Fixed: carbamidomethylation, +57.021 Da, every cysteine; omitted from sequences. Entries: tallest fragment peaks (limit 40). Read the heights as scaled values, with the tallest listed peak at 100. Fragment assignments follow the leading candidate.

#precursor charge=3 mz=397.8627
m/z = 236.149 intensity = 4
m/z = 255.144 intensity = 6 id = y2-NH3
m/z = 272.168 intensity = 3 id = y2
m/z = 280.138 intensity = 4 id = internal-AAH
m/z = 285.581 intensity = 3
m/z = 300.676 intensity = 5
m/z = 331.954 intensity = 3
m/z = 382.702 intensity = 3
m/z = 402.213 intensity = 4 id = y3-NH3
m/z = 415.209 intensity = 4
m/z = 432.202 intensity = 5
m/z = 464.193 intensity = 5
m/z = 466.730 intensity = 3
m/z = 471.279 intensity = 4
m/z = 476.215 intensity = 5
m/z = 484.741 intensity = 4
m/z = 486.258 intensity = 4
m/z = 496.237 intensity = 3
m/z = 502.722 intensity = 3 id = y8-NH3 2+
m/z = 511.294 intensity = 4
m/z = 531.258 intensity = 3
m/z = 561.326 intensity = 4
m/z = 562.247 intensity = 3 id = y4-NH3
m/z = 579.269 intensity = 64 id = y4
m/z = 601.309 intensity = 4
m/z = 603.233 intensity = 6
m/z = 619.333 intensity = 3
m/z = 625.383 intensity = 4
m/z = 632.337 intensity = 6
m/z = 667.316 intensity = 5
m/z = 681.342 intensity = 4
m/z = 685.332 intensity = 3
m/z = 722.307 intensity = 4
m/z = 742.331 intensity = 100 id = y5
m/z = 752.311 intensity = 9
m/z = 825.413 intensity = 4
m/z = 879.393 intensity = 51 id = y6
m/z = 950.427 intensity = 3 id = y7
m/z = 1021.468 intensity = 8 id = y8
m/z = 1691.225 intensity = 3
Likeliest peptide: GLAAHYCFPR (high, 99%)
Formula: C54H78N16O13S; Matched intensity: 67%; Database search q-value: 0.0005; Protein: AP-3 complex subunit beta-1 (Ap3b1, Q9Z1T1); Protein positions: 892-901; Taxon: Mus musculus; Residues whose order the peaks leave open: G1-L2, C7-F8, P9-R10

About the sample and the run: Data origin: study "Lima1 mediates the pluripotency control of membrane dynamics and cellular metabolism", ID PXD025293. Taxon: Mus musculus. Conditions of this sample: treatment: proximity-dependent biotinylation of Lima1 interactors; extract: anti-biotin antibody enrichment of biotinylated peptides. The proteins had been digested by trypsin. The measurements were made on timsTOF Pro. Processing: isotope clusters collapsed and converted to charge 1; other peaks left as measured.